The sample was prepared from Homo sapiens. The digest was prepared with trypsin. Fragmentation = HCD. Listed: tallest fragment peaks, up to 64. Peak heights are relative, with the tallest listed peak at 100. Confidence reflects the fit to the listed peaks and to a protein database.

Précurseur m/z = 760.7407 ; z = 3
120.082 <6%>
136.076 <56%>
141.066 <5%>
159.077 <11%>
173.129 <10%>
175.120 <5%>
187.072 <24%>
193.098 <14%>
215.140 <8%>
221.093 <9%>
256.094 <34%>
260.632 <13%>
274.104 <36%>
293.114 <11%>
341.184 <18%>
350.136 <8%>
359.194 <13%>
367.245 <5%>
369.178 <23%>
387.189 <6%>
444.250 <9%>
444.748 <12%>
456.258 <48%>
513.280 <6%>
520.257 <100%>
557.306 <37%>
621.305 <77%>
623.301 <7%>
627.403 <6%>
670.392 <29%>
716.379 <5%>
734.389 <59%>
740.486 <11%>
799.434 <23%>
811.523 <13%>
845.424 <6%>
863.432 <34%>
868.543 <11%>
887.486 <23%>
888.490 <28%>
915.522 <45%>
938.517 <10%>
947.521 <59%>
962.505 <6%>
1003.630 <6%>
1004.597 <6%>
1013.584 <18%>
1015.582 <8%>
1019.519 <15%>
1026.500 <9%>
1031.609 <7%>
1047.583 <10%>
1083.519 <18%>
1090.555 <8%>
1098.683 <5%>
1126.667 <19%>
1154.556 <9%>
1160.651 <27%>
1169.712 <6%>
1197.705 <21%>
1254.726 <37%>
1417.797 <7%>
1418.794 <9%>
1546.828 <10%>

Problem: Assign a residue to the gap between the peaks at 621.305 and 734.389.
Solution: The interval measures 113.084 and matches leucine or isoleucine (L/I), residue mass 113.084.

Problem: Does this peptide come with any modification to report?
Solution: Yes. Modification(s): oxidation on M19.

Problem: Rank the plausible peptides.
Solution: GESIPIRLFLAGYELTPTM[+15.9949]R
Estimated confidence: near certain, 99%

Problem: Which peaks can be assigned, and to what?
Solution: 120.082 imm F | 136.076 imm Y | 159.077 a2 | 175.120 y1 | 187.072 b2 | 193.098 GY-28 internal | 215.140 LT internal | 221.093 GY internal | 256.094 b3-18 | 260.632 y4^2 | 274.104 b3 | 293.114 YE internal | 350.136 GYE internal | 359.194 a4 | 367.245 PIR internal | 369.178 b4-18 | 387.189 b4 | 456.258 y4-64 | 520.257 y4 | 557.306 y5-64 | 621.305 y5 | 627.403 PIRLF internal | 670.392 y6-64 | 716.379 y6-18 | 734.389 y6 | 740.486 PIRLFL internal | 799.434 y7-64 | 845.424 y7-18 | 863.432 y7 | 915.522 y16-64^2 | 938.517 y16-18^2 | 947.521 y16^2 | 962.505 y8-64 | 1013.584 b9 | 1015.582 y18-64^2 | 1019.519 y9-64 | 1026.500 y8 | 1047.583 y18^2 | 1083.519 y9 | 1090.555 y10-64 | 1126.667 b10 | 1154.556 y10 | 1169.712 a11 | 1197.705 b11 | 1254.726 b12 | 1417.797 b13 | 1418.794 b13 isotope | 1546.828 b14

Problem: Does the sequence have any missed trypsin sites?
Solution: 1 altogether: after R7.

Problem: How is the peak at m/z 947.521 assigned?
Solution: At m/z 947.521: y16^2, corresponding to the last 16 residues (PIRLFLAGYELTPTMR), charge 2+.